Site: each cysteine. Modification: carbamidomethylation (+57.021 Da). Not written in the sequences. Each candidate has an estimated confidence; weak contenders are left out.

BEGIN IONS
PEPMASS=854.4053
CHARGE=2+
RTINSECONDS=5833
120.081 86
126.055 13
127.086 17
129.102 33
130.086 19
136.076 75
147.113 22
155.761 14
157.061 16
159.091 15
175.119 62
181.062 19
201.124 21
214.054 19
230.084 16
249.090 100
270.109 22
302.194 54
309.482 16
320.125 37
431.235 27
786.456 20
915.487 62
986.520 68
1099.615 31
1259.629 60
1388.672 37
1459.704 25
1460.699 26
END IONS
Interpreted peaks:
mz,ion
175.119,y1+
431.235,y4+
786.456,y7+
915.487,y8+
986.520,y9+
1099.615,y10+
1259.629,y11+
1388.672,y12+
1459.704,y13+
249.090,b2+
320.125,b3+
1460.699,y13+ iso1
Possible identities:
  TM[+15.9949]AECLAEELINAAR (confidence 0.99)
Molecular formula: C69H118N20O26S2; Calculated monoisotopic mass: 1706.7968 Da; Share of listed intensity explained: 54%; Protein match: Small ribosomal subunit protein uS7 domain-containing protein (PHATRDRAFT_29097, B7G544); Observed mass: 1706.796 Da; Stretches of unproven order: T1-M2, E9-I11, N12-A14

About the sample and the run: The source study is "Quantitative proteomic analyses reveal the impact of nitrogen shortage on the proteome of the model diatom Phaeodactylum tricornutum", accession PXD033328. Source species: Phaeodactylum tricornutum. Protein cleavage by trypsin. Note that the data were acquired on Q Exactive HF with HCD fragmentation.